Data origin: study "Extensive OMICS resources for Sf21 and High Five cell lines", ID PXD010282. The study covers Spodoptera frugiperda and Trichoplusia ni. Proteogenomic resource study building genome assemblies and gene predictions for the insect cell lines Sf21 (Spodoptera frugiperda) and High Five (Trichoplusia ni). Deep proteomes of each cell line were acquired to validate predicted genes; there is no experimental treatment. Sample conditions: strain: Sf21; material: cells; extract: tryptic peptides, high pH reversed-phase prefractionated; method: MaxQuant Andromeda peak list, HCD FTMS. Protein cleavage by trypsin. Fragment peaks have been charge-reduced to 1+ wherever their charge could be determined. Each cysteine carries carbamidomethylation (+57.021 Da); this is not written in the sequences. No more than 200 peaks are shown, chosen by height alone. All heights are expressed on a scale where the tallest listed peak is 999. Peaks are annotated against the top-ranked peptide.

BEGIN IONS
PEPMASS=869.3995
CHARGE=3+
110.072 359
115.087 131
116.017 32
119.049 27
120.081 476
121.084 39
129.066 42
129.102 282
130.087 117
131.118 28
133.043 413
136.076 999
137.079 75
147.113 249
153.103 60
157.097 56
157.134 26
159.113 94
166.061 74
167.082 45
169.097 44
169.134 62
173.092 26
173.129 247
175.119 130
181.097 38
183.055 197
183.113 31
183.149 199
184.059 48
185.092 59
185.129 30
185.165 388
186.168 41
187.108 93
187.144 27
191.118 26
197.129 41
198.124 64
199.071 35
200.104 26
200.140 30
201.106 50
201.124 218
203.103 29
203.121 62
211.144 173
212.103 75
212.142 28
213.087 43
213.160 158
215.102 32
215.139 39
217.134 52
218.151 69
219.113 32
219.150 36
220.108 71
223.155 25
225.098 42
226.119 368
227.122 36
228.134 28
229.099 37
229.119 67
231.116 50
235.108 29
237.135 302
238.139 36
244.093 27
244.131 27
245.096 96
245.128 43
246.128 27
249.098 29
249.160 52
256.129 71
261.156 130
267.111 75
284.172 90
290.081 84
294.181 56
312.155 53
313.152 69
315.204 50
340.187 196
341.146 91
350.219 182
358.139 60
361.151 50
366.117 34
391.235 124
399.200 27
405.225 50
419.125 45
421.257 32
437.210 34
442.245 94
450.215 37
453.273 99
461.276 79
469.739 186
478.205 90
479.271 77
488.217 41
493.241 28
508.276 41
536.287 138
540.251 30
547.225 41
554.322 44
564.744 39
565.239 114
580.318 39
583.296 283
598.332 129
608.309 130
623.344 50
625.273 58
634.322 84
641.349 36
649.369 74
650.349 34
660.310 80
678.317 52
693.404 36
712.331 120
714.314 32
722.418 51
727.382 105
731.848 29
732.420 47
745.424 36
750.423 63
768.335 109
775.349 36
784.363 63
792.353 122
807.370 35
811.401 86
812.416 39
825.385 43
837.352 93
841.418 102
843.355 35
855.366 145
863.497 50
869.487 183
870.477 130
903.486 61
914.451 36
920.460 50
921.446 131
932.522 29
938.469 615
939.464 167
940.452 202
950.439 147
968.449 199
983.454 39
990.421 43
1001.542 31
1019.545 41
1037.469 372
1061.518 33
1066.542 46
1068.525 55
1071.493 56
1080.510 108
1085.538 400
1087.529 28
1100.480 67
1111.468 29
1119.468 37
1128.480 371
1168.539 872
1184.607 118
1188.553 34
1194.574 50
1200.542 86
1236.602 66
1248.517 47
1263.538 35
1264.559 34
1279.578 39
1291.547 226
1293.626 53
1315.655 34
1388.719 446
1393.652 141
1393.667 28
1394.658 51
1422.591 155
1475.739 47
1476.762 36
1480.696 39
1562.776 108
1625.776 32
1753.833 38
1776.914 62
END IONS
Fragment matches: 147.113 = y(1), 261.156 = y(2), 461.276 = y(4), 598.332 = y(5), 727.382 = y(6), 841.418 = y(7), 938.469 = y(8), 469.739 = y(8)^2, 1085.538 = y(9), 1184.607 = y(10), 1315.655 = y(11), 229.119 = b(2), 608.309 = b(5), 768.335 = b(6), 855.366 = b(7), 968.449 = b(8), 1128.480 = b(9), 564.744 = b(9)^2, 1291.547 = b(10), 1422.591 = b(11), 129.102 = y(1)-H2O, 130.087 = y(1)-NH3, 244.131 = y(2)-NH3, 580.318 = y(5)-H2O, 920.460 = y(8)-H2O, 921.446 = y(8)-NH3, 1068.525 = y(9)-NH3, 837.352 = b(7)-H2O, 950.439 = b(8)-H2O, 201.124 = a(2), 940.452 = a(8), 1100.480 = a(9), 341.146 = int(PNE), 361.151 = int(CSL), 478.205 = int(PNEH), 488.217 = int(FPNE), 565.239 = int(PNEHS), 678.317 = int(PNEHSL), 110.072 = immonium H, 120.081 = immonium F, 133.043 = immonium C(cam), 136.076 = immonium Y, 121.084 = immonium F+i, 137.079 = immonium Y+i
ID: DIIHECSLCYMVFPNEHSLNK [near certain]
Modified residues: only the fixed ones
Formula: C113H172N30O35S3
Neutral mass: 2605.177 Da